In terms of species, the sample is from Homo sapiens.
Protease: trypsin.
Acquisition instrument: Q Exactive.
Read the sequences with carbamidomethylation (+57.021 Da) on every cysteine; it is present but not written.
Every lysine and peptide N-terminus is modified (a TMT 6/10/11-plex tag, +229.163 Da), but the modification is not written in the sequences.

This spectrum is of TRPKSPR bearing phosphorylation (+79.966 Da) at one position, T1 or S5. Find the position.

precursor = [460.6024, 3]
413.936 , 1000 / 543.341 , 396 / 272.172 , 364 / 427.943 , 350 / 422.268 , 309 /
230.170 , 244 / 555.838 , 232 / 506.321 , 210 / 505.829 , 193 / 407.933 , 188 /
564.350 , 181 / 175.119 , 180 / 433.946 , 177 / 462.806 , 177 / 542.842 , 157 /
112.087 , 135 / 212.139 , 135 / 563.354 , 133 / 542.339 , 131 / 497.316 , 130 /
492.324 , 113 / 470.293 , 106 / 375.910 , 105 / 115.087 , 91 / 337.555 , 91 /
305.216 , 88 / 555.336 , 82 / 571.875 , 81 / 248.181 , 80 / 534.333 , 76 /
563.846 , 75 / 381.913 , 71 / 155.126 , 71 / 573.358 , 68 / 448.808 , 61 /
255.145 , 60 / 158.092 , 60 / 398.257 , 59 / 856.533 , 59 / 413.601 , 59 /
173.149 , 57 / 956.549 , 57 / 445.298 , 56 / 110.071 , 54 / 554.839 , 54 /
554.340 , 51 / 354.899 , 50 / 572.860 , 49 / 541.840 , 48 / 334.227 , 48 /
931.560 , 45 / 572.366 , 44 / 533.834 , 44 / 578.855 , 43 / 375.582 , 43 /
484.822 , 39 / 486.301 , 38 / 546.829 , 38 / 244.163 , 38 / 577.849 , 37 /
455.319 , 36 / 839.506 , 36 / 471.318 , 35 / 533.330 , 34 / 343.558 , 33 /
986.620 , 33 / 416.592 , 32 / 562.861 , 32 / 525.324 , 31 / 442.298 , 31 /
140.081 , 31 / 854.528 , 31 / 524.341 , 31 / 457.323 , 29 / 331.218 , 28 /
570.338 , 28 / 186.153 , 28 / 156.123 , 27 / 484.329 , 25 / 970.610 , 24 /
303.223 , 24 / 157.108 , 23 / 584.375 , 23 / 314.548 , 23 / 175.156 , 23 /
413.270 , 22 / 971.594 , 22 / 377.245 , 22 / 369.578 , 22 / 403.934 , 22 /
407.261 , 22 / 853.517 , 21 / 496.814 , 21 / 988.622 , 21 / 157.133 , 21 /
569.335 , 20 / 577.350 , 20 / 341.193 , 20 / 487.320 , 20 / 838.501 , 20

Site assignment: S5 (TRPKS[Phospho]PR). Take b2 2+ at 244.163, b1 at 331.218 and b4 2+ at 471.318: this evidence fits S5 and not T1.

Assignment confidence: secure, 99%
Explained peaks:
112.087  immonium R-NH3
157.108  y1-H2O
158.092  y1-NH3
175.119  y1
230.170  intact tag
244.163  b2 2+
255.145  y2-NH3
272.172  y2
303.223  a1
331.218  b1
341.193  y3-H3PO4
398.257  y5-H3PO4 2+
427.943  p-H3PO4 3+
462.806  b4-NH3 2+
470.293  b2-NH3
471.318  b4 2+
487.320  b2
505.829  b5-H3PO4 2+
584.375  b3